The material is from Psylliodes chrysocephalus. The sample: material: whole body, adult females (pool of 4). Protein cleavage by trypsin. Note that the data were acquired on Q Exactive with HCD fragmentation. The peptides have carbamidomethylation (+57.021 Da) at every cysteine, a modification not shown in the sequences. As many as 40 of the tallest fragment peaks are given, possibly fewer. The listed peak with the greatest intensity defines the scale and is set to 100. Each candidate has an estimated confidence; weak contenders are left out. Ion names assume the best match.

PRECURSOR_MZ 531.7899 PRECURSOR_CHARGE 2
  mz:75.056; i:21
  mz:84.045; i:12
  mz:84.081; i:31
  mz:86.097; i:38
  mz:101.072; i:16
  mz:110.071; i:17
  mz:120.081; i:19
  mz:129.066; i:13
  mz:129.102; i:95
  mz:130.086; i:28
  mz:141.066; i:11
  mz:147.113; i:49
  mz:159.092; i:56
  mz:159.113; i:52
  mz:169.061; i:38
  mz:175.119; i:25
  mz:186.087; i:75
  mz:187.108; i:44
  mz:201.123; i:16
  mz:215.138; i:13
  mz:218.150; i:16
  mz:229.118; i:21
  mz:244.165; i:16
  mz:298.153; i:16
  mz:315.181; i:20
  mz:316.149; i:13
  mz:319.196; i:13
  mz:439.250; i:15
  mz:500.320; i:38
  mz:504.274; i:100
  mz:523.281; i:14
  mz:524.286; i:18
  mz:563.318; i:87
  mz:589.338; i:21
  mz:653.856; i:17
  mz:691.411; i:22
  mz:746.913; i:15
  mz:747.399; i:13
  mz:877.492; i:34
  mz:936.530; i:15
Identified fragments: y1+ +K at 147.113; y2+ +A at 218.150; y3+ +T at 319.196; y5+ +PF at 563.318; y6+ +K at 691.411; y7+ +W at 877.492; y7++ at 439.250; b2+ +GQ at 186.087; y1-H2O+ at 129.102; y1-NH3+ at 130.086; y2-NH3+ at 201.123; b2-NH3+ at 169.061; precursor-NH3++ at 523.281; int. WK at 315.181; Imm-Q-NH3 at 84.045; Imm-K-NH3 at 84.081; Imm-Q at 101.072; Imm-F at 120.081; Imm-W at 159.092
Best hit: GQWKPFTAK, almost certain
PTMs: none | Elemental formula: C51H75N13O12 | Precursor mass error: -0.5 ppm | Bond coverage: 6 of 8 | Protein: Dolichyl-diphosphooligosaccharide--protein glycosyltransferase 48 kDa subunit (PSYICH_LOCUS12072, A0A9P0D243) | Organism: Psylliodes chrysocephalus | Observed mass: 1061.565 Da | Order not fixed by the main ion series: G1-Q2, P5-F6